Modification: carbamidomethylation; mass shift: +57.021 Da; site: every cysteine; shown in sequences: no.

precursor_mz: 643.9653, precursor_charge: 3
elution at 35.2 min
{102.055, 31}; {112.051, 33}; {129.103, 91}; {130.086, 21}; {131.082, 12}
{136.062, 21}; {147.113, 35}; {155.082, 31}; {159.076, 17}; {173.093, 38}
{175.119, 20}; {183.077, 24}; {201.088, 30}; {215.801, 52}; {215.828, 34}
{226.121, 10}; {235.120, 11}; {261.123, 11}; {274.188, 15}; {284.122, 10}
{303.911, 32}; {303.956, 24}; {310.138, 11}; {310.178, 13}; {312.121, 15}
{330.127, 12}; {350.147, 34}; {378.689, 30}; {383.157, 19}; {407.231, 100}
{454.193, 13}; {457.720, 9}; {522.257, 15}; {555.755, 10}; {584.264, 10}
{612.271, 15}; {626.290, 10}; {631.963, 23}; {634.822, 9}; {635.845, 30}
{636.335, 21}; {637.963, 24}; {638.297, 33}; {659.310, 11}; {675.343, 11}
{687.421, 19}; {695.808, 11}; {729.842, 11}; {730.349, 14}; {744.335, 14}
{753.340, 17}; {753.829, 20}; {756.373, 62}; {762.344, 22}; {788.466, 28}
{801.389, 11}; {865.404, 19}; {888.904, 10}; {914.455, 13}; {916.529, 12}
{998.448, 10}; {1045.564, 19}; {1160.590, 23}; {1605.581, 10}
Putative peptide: EAEAAKATEDGTPHDPYK
Probability: 0.99
Modified residues: none; Elemental formula: C82H124N22O32; Backbone bonds with an ion: 10 of 17; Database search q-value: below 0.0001; Taxon: Mus musculus
Fragment assignments: 407.231 is y3, 129.103 is y1-H2O, 756.373 is y6, 173.093 is a2, 147.113 is y1, 350.147 is PHD internal, 638.297 is prec-NH3^3, 102.055 is a1, 378.689 is y6^2, 201.088 is b2, 637.963 is prec-H2O^3, 183.077 is b2-H2O, 762.344 is b15^2, 130.086 is y1-NH3, 753.829 is b15-NH3^2, 383.157 is b4-H2O, 865.404 is y16^2, 753.340 is b15-H2O^2, 159.076 is GT internal, 312.121 is b3-H2O, 522.257 is y4, 730.349 is y13^2 13C, 454.193 is b5-H2O, 310.178 is y2, 131.082 is GT-CO internal, 330.127 is b3, 261.123 is PY internal, 695.808 is b14-H2O^2, 729.842 is y13^2, 235.120 is PH internal, 659.310 is y5, 998.448 is b10-H2O, 457.720 is y8^2
Likely also present: KDEQTGAITVAR/2 at m/z 644.85, with 175.119 is y1, 687.421 is y7, 788.466 is y8, 916.529 is y9, 1045.564 is y10, 1160.590 is y11

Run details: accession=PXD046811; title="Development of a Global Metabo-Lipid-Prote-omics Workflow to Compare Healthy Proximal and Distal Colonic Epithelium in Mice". The sample was taken from Mus musculus. Experimental condition: genotype: wild type; health: healthy. The digestion used trypsin. Instrument = Q Exactive HF-X; fragmentation = HCD.